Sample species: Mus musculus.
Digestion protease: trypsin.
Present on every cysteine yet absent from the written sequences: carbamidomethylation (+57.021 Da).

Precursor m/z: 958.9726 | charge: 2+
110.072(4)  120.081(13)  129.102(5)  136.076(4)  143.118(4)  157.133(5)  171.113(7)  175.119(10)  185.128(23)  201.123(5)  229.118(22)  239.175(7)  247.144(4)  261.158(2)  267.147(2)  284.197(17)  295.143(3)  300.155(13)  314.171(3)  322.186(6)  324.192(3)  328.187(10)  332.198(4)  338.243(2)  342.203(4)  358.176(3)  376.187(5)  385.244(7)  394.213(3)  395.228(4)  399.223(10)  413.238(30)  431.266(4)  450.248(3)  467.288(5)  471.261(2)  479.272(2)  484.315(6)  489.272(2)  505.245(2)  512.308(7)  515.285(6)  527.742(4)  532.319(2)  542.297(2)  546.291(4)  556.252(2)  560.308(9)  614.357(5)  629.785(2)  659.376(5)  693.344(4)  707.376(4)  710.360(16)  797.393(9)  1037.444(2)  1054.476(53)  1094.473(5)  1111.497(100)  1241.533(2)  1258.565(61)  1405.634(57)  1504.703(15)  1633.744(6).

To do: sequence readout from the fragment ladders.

The precursor ion at m/z 958.9726 carries charge 2+, so its neutral mass is 1915.931 Da.

The y ladder begins at 19.018 (water plus a proton) and is read from the C-terminus:
y1 175.119: +156.101 = R
y2 322.186: +147.067 = F
y3 450.248: +128.062 = Q
y5 710.360: +260.112 = a gap that may be L/I + M(+15.99), or P + Y (this step gives no order)
y6 797.393: +87.033 = S
y8 1054.476: +257.083 = a gap that may be C(+57.02) + P, or E + Q (this step gives no order)
y9 1111.497: +57.021 = G
y10 1258.565: +147.068 = F
y11 1405.634: +147.069 = F
y12 1504.703: +99.069 = V
y13 1633.744: +129.041 = E
Whole peptide (MH+) minus the last y ion: 283.19 = a gap, left open

b fragments, read from the N-terminus, starting with one proton (1.007):
b2 185.128: +184.121 = a gap that may be A + L/I (this step gives no order)
b3 284.197: +99.069 = V
b4 413.238: +129.041 = E
b5 512.308: +99.070 = V
b6 659.376: +147.068 = F

From these steps alone: <gap 184.121>VEVFFG<gap 257.083>S<gap 260.112>QFR.

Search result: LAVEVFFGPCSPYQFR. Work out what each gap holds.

184.121 Da is LA, whose residues add up to 184.121.
257.083 Da is PC(+57.02), whose residues add up to 257.083.
260.112 Da is PY, whose residues add up to 260.116.
Whole peptide: calculated 1915.929 Da, measured 1915.931.

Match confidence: 0.99
Labelled peaks:
120.081: F immonium
136.076: Y immonium
143.118: internal AV-CO
157.133: a(2)
171.113: internal AV
175.119: y(1)
185.128: b(2)
201.123: internal VE-CO
229.118: internal VE
247.144: internal VF
267.147: internal FF-CO
284.197: b(3)
295.143: internal FF
300.155: internal AVE
322.186: y(2)
328.187: internal VEV
358.176: internal EVF-H2O
376.187: internal EVF
385.244: a(4)
394.213: internal VFF
395.228: b(4)-H2O
399.223: internal AVEV
413.238: b(4)
450.248: y(3)
484.315: a(5)
512.308: b(5)
527.742: y(8)++
556.252: y(9)++
629.785: y(10)++
659.376: b(6)
710.360: y(5)
797.393: y(6)
1037.444: y(8)-NH3
1054.476: y(8)
1094.473: y(9)-NH3
1111.497: y(9)
1241.533: y(10)-NH3
1258.565: y(10)
1405.634: y(11)
1504.703: y(12)
1633.744: y(13)